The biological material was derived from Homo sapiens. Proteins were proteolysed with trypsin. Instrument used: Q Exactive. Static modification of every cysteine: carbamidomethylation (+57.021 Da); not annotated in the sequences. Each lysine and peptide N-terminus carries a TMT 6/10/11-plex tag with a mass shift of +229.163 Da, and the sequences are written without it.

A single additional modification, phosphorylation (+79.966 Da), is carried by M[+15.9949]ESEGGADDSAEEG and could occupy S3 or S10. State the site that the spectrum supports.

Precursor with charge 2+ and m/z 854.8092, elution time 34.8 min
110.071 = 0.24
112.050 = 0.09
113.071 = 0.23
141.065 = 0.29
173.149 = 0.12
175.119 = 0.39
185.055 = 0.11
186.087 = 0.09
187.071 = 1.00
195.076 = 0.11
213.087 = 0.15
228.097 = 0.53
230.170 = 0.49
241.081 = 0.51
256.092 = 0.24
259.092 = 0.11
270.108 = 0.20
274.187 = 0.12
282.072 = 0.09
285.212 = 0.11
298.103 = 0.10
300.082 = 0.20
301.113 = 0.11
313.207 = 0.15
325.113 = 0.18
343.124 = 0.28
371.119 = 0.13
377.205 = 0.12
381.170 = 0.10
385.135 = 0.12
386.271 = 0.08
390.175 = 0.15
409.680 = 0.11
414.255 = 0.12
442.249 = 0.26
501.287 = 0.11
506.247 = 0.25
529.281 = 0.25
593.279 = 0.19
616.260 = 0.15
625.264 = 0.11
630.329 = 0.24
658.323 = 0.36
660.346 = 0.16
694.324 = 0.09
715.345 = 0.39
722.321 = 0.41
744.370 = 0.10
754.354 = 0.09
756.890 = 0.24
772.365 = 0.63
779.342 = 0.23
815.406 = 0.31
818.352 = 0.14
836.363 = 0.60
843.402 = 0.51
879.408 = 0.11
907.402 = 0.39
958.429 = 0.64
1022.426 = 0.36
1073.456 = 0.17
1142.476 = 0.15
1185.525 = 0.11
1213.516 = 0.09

S10 is the modified position, so the peptide reads M[+15.9949]ESEGGADDS[+79.9663]AEEG. Agreement with b4 at 722.321, b6 at 836.363 and b7 at 907.402 is found for S10 but not for S3.

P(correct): 0.99
Fragment assignments:
| m/z | ion |
|---|---|
| 186.087 | int(GGA) |
| 187.071 | y2-18 |
| 230.170 | cleaved tag |
| 301.113 | int(GGAD) |
| 377.205 | b1 |
| 442.249 | b2-64 |
| 506.247 | b2 |
| 529.281 | b3-64 |
| 593.279 | b3 |
| 658.323 | b4-64 |
| 694.324 | a4 |
| 715.345 | b5-64 |
| 722.321 | b4 |
| 772.365 | b6-64 |
| 779.342 | b5 |
| 818.352 | b6-18 |
| 836.363 | b6 |
| 843.402 | b7-64 |
| 879.408 | a7 |
| 907.402 | b7 |
| 958.429 | b8-64 |
| 1022.426 | b8 |
| 1073.456 | b9-64 |